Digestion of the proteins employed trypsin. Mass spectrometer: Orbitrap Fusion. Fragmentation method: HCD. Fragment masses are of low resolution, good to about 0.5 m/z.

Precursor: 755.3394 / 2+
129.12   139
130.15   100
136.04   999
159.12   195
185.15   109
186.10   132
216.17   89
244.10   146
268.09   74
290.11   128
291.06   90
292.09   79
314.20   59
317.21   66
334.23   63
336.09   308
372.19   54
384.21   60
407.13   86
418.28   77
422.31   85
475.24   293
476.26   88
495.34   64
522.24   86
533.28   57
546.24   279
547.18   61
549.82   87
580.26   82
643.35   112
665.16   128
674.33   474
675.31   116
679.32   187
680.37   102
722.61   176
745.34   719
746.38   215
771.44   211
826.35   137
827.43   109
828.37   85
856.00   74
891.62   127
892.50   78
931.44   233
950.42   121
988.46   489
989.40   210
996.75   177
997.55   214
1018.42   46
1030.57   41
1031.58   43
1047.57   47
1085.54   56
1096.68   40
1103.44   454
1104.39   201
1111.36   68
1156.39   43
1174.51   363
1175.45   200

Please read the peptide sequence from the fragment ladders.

Precursor: m/z 755.3394; charge: 2+; neutral mass: 1508.664 Da.

The y ladder begins at 19.018 (water plus a proton) and is read from the C-terminus:
y? 317.21: +298.19 = unidentified residues
y? 418.28: +101.07 = T
y? 475.24: +56.96 = G
y? 546.24: +71.00 = A
y? 674.33: +128.09 = K/Q
y? 745.34: +71.01 = A
y? 931.44: +186.10 = W
y? 988.46: +57.02 = G
y? 1103.44: +114.98 = D
y? 1174.51: +71.07 = A
Gap from the last y ion to MH+: 335.16 = unidentified residues

b fragments, read from the N-terminus, starting with one proton (1.007):
b? 336.09: +335.08 = unidentified residues
b? 407.13: +71.04 = A
b? 522.24: +115.11 = D

These singly charged ions give only part of the sequence: [gap 335.08]ADGWA(K/Q)AGT[gap 298.19].

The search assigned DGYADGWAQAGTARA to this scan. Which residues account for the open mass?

335.08: DGY, 335.112 by calculation
298.19: ARA, 298.175 by calculation
Peptide mass: 1508.664 Da (calculated).

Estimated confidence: very strong
Assignments: imm. Y 136.04; y8 745.34; y10 988.46; y7 674.33; y11 1103.44; y12 1174.51; b3 336.09; y5 475.24; y6 546.24; y9 931.44; y10 M+1 989.40; y11 M+1 1104.39; imm. W 159.12; y7 M+1 675.31; y5 M+1 476.26; b4 407.13; b5 522.24; y4 418.28; y3 317.21; y6 M+1 547.18; y11-H2O 1085.54; b10-NH3 1018.42; y12-H2O 1156.39